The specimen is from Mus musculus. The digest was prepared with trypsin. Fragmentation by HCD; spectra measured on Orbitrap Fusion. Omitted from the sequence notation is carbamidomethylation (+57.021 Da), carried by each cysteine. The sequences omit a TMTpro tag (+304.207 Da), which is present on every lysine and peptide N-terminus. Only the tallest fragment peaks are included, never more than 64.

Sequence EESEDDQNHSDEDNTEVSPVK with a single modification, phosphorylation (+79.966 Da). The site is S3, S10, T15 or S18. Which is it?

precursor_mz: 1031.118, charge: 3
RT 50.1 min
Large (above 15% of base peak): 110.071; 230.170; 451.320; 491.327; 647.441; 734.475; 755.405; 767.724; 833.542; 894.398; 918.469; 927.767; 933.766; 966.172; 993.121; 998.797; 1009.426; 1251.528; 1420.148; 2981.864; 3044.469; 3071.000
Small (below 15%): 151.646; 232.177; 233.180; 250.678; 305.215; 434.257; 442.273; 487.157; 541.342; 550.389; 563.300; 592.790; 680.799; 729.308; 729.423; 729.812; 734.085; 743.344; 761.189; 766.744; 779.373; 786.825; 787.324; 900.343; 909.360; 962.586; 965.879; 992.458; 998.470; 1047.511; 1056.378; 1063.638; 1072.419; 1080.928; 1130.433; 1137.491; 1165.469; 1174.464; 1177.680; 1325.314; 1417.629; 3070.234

The peptide is EESEDDQNHS[Phospho]DEDNTEVSPVK; the site is S10. On the basis of b12++ at 900.343, y7+ at 1063.638 and y8+ at 1177.680, the site that fits is S10, not T15. With the modification on S10 there is a fit to b5+ at 894.398, b6+ at 1009.426 and b8+ at 1251.528; with it on S3 there is not. The site that agrees with y4+ at 734.475, y5+ at 833.542 and y8+ at 1177.680 is S10 and not S18.

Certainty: 99%
Matched peaks: y1+ (451.320), y2+ (550.389), y3+ (647.441), y4+ (734.475), y5+ (833.542), y6+ (962.586), y7+ (1063.638), y8+ (1177.680), b1+ (434.257), b2+ (563.300), b4+ (779.373), b5+ (894.398), b6+ (1009.426), b7+ (1137.491), b8+ (1251.528), b12++ (900.343), b10-H3PO4++ (729.308), b11-H3PO4++ (786.825), b14-H3PO4++ (965.879), b15-H2O++ (1056.378), b16-H3PO4++ (1080.928), precursor-H3PO4+++ (998.470), imm H (110.071), intact tag (305.215), b10-H3PO4++ iso1 (729.812), b11-H3PO4++ iso1 (787.324), precursor-H3PO4+++ iso1 (998.797)